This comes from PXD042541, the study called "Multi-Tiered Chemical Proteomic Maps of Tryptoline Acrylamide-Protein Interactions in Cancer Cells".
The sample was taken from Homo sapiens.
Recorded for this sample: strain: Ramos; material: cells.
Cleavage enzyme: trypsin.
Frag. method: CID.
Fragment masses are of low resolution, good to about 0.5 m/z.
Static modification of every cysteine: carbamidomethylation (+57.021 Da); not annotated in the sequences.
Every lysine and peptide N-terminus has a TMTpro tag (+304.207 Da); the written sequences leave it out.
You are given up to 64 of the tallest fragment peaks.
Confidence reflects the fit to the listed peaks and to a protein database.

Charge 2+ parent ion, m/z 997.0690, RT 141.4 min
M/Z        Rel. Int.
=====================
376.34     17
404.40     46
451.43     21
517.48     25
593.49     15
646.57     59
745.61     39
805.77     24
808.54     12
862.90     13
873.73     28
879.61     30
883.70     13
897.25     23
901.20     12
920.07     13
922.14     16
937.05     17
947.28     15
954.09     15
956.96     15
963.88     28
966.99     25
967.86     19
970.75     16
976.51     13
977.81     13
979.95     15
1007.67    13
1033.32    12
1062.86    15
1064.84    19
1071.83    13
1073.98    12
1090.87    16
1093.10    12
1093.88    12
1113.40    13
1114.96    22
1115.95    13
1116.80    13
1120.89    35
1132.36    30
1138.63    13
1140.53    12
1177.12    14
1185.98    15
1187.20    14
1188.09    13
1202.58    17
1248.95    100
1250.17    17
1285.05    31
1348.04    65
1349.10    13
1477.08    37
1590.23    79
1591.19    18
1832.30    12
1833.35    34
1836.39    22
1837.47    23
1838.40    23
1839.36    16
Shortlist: {"VLEVGALQAVYELER": "confident"}
Modifications: only the fixed ones; Monoisotopic mass: 1992.1216 Da; Precursor mass error: +0.9 ppm; Protein: DNA-directed RNA polymerase I subunit RPA1 (POLR1A, O95602); Protein positions: 126-140; Protein's organism: Homo sapiens; Observed mass: 1992.123 Da; Order not shown by the fragments: G5-A6, Y11-R15
Explained peaks: y6 at 808.54, y7 at 879.61, y8 at 1007.67, y9 at 1120.89, y11 at 1248.95, y12 at 1348.04, y13 at 1477.08, y14 at 1590.23, b1 at 404.40, b2 at 517.48, b3 at 646.57, b4 at 745.61, b6 at 873.73, b8 at 1114.96, b9 at 1185.98, b10 at 1285.05, a1 at 376.34, b8 13C at 1115.95, y12 13C at 1349.10, y14 13C at 1591.19